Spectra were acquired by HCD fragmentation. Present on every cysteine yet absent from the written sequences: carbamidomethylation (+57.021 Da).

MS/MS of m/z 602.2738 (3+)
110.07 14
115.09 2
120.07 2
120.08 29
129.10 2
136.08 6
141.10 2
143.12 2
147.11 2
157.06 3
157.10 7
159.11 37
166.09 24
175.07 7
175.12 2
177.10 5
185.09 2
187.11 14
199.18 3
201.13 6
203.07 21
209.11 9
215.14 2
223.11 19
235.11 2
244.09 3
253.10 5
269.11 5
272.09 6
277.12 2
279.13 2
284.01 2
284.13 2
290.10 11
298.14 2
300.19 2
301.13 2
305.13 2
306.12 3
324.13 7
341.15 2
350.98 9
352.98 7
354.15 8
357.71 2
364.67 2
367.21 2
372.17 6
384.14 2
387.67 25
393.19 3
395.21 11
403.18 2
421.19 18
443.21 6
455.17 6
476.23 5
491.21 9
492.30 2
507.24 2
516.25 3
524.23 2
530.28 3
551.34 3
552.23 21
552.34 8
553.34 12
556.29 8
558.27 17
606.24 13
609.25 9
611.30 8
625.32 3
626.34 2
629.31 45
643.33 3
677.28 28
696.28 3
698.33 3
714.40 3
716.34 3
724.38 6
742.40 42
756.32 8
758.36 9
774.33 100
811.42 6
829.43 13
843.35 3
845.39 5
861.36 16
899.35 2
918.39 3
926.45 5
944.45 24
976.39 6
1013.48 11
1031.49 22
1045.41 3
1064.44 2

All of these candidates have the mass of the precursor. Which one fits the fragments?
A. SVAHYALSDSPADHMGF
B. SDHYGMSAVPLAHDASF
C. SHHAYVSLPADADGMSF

Answer: A
Matched fragment ions of the b and y series: 19 for A, 2 for B and 1 for C.

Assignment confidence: 0.99
Peaks accounted for:
110.07 → imm(H)
120.08 → imm(F)
136.08 → imm(Y)
157.10 → int(SP-CO)
159.11 → a2
166.09 → y1
175.07 → int(SD-CO)
185.09 → int(SP)
187.11 → b2
201.13 → int(LS)
203.07 → int(SD)
209.11 → int(AH)
223.11 → y2
235.11 → int(YA)
253.10 → int(DH)
269.11 → int(HM)
272.09 → int(SDS-H2O)
284.13 → int(PAD)
290.10 → int(SDS)
301.13 → int(HY)
324.13 → int(ADH)
354.15 → y3
367.21 → a4
372.17 → int(AHY)
384.14 → int(DHM)
387.67 → y7(2+)
395.21 → b4
421.19 → int(PADH)
443.21 → int(AHYA)
455.17 → int(ADHM)
491.21 → y4
507.24 → b10-H2O(2+)
516.25 → b10(2+)
530.28 → a5
552.23 → int(PADHM)
558.27 → b5
606.24 → y5
609.25 → int(PADHMG)
611.30 → b6-H2O
629.31 → b6
677.28 → y6
714.40 → a7
724.38 → b7-H2O
742.40 → b7
756.32 → y7-H2O
774.33 → y7
811.42 → b8-H2O
829.43 → b8
843.35 → y8-H2O
861.36 → y8
926.45 → b9-H2O
944.45 → b9
976.39 → y9
1013.48 → b10-H2O
1031.49 → b10
1045.41 → y10-H2O